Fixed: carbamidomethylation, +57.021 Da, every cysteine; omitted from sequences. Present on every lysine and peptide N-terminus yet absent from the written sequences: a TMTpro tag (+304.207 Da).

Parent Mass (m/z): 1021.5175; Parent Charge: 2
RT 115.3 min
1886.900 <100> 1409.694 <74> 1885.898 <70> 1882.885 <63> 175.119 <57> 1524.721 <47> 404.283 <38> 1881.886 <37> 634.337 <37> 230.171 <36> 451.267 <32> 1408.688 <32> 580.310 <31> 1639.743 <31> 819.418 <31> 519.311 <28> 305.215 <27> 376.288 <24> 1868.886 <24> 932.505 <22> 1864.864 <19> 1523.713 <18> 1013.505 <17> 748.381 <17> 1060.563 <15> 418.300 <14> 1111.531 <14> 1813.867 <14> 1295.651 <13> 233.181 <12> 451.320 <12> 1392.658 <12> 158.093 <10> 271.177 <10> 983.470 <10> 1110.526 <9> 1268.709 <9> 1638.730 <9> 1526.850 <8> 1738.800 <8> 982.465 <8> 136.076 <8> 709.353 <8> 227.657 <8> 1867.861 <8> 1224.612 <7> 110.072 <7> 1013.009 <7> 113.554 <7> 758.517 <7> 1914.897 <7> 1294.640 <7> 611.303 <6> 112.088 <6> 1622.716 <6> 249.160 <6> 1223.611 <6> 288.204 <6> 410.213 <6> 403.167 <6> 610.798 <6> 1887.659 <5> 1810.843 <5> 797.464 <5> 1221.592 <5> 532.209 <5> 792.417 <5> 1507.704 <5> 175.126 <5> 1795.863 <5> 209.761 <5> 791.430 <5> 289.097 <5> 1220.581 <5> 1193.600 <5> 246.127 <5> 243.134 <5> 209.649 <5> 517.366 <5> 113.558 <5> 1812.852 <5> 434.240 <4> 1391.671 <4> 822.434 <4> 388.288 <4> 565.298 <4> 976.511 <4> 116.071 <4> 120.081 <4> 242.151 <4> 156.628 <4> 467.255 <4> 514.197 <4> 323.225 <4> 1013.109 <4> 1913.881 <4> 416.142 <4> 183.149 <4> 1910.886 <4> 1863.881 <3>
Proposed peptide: VDDNALQCLEEYLR [near certain]
Theoretical neutral mass: 2041.0111 Da
Intensity explained: 39%
Bond coverage: 13 of 13
Taxon: Homo sapiens
Observed mass: 2041.020 Da
Order not fixed by the main ion series: none
Fragment annotation:
112.09,imm(R-NH3)
136.08,imm(Y)
158.09,y(1)-NH3
175.12,y(1)
271.18,y(2)-NH3
288.20,y(2)
305.22,tag ion
376.29,a(1)
403.17,internal-CLE
404.28,b(1)
416.14,internal-DDNA
434.24,y(3)-NH3
451.27,y(3)
519.31,b(2)
532.21,internal-CLEE
580.31,y(4)
634.34,b(3)
709.35,y(5)
748.38,b(4)
819.42,b(5)
822.43,y(6)
932.51,b(6)
982.47,y(7)
983.47,y(7) 13C
1013.01,p-NH3²⁺
1060.56,b(7)
1110.53,y(8)
1220.58,b(8)
1221.59,b(8) 13C
1223.61,y(9)
1224.61,y(9) 13C
1294.64,y(10)
1391.67,y(11)-NH3
1408.69,y(11)
1523.71,y(12)

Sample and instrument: The sample: organism: Homo sapiens; influenza A virus; strain: A549; material: cells; fraction: F14. Protease: trypsin. The technique used to fragment the peptides was HCD.